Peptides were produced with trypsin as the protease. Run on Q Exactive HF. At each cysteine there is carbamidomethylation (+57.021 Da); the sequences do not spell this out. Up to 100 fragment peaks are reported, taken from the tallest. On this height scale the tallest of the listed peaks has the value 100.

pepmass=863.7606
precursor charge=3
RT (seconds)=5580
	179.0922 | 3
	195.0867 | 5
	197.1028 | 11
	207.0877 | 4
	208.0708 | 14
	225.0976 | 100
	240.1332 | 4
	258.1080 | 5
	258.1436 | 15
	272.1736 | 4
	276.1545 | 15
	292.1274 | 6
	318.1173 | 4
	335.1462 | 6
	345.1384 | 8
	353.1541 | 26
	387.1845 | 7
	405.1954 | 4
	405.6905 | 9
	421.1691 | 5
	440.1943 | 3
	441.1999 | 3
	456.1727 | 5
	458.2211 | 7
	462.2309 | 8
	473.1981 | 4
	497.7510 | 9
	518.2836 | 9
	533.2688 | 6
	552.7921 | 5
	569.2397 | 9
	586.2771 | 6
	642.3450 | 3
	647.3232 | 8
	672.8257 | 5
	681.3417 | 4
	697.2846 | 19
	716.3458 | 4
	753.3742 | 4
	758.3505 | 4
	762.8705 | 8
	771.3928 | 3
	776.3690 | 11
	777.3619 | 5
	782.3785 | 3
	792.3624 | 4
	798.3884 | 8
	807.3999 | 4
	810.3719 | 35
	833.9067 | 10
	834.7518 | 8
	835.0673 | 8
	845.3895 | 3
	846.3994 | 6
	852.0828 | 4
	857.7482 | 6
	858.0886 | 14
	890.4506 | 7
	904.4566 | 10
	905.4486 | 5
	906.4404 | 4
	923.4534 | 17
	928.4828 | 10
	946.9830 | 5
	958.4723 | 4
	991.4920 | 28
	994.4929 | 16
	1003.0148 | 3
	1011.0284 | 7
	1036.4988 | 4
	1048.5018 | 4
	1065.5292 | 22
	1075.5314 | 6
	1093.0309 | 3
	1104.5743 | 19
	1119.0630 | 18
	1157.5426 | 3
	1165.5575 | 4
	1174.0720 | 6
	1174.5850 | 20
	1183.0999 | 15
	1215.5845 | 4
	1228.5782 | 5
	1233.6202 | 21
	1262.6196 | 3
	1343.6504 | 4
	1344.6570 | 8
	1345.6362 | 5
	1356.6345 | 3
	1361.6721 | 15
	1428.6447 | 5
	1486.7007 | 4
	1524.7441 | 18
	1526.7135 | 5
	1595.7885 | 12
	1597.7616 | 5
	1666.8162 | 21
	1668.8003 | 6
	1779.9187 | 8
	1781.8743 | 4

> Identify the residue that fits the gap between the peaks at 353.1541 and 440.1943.
Between the peaks lies a gap of 87.0402, matching serine (S), for which the residue mass is 87.0320.

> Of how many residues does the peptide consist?
It has 22 residues.

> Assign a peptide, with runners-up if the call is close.
SHQSEQIIAAYQELSKEELEEK
Chance of being right: 0.99

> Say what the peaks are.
{"y2+ +EK": 276.1545, "y3+ +E": 405.1954, "y4+ +L": 518.2836, "y5+ +E": 647.3232, "y6+ +E": 776.3690, "y7+ +K": 904.4566, "y8+ +S": 991.4920, "y9+ +L": 1104.5743, "y9++": 552.7921, "y10+ +E": 1233.6202, "y11+ +Q": 1361.6721, "y11++": 681.3417, "y12+ +Y": 1524.7441, "y12++": 762.8705, "y13+ +A": 1595.7885, "y13++": 798.3884, "y14+ +A": 1666.8162, "y14++": 833.9067, "y15+ +I": 1779.9187, "y15++": 890.4506, "y16++ +I": 946.9830, "y17++ +Q": 1011.0284, "y18++ +E": 1075.5314, "y19++ +S": 1119.0630, "y20++ +Q": 1183.0999, "y21+++ +H": 834.7518, "b2+ +SH": 225.0976, "b3+ +Q": 353.1541, "b4+ +S": 440.1943, "b5+ +E": 569.2397, "b6+ +Q": 697.2846, "b7+ +I": 810.3719, "b7++": 405.6905, "b8+ +I": 923.4534, "b8++": 462.2309, "b9+ +A": 994.4929, "b9++": 497.7510, "b10+ +A": 1065.5292, "b10++": 533.2688, "b11+ +Y": 1228.5782, "b12+ +Q": 1356.6345, "b18++": 1036.4988, "b19++ +L": 1093.0309, "b20++ +E": 1157.5426, "y2-H2O+": 258.1436, "y3-H2O+": 387.1845, "y6-H2O+": 758.3505, "y11-H2O+": 1343.6504, "y11-NH3+": 1344.6570, "y11-NH3++": 672.8257, "y20-H2O++": 1174.0720, "y20-NH3++": 1174.5850, "b2-H2O+": 207.0877, "b3-H2O+": 335.1462, "b7-H2O+": 792.3624, "b8-H2O+": 905.4486, "b8-NH3+": 906.4404, "b10-NH3+": 1048.5018, "b15-NH3+": 1668.8003, "a2+": 197.1028, "a7+": 782.3785, "precursor-H2O+++": 857.7482, "precursor-NH3+++": 858.0886, "int(EQ)": 258.1080, "int(YQ)": 292.1274, "int(QSE)": 345.1384, "int(YQE)": 421.1691, "int(SEQI)": 458.2211, "int(QSEQ)": 473.1981}